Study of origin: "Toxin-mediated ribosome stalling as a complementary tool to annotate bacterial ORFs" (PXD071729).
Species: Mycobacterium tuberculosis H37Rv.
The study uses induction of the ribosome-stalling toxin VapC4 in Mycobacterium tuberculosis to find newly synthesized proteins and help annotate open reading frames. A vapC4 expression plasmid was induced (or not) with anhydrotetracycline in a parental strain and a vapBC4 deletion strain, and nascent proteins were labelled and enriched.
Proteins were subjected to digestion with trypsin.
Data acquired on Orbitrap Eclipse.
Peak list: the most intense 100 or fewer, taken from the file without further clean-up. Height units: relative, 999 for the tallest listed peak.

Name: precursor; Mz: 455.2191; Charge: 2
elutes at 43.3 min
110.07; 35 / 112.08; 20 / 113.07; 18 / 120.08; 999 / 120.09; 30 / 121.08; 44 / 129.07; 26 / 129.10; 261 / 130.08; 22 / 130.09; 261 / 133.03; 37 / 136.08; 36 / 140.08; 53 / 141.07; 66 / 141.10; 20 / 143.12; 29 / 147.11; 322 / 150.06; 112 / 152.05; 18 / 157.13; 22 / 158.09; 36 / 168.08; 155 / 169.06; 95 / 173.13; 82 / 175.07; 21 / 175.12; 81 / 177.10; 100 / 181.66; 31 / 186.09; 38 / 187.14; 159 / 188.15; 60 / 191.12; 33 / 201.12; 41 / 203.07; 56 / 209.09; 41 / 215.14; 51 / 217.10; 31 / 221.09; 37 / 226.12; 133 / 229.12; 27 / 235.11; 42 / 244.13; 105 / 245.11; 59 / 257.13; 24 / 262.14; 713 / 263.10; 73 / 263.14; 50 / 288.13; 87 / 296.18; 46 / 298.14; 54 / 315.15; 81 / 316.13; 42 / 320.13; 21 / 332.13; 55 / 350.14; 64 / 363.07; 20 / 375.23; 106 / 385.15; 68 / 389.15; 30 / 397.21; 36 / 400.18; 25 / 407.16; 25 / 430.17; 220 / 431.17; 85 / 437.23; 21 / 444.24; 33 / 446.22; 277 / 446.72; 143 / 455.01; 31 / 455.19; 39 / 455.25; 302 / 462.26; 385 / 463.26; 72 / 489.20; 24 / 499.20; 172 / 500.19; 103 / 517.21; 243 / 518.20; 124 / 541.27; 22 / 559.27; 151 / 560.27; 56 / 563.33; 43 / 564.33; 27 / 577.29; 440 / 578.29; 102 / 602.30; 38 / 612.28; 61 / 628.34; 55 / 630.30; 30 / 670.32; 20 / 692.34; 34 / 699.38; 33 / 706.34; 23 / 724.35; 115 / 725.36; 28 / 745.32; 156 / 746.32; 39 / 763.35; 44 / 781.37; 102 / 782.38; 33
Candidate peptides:
  QGFDSIDK (high)
PTMs: none
Molecular formula: C39H60N10O15
Monoisotopic mass: 908.4240 Da
Precursor mass error: -0.3 ppm
Intensity explained: 68%
Cleavages seen: 7 of 7
Source protein: Sulfite reductase [ferredoxin] (sir, P9WJ03)
Labelled peaks: 120.08 imm(F) | 121.08 imm(F) iso1 | 129.10 y1-H2O | 130.09 y1-NH3 | 147.11 y1 | 158.09 a2 | 168.08 b2-H2O | 169.06 b2-NH3 | 173.13 int. SI-CO | 175.07 int. DS-CO | 186.09 b2 | 201.12 int. SI | 203.07 int. DS | 229.12 int. ID | 235.11 int. FD-CO | 244.13 y2-H2O | 245.11 y2-NH3 | 262.14 y2 | 263.10 int. FD | 263.14 y2 iso1 | 315.15 b3-H2O | 316.13 b3-NH3 | 320.13 int. GFD | 332.13 int. FDS-H2O | 350.14 int. FDS | 375.23 y3 | 407.16 int. GFDS | 430.17 b4-H2O | 444.24 y4-H2O | 446.22 parent-H2O 2+ | 446.72 parent-H2O 2+ iso1 | 462.26 y4 | 463.26 y4 iso1 | 517.21 b5-H2O | 559.27 y5-H2O | 577.29 y5 | 578.29 y5 iso1 | 630.30 b6-H2O | 706.34 y6-H2O | 724.35 y6 | 725.36 y6 iso1 | 745.32 b7-H2O | 746.32 b7-H2O iso1 | 781.37 y7 | 782.38 y7 iso1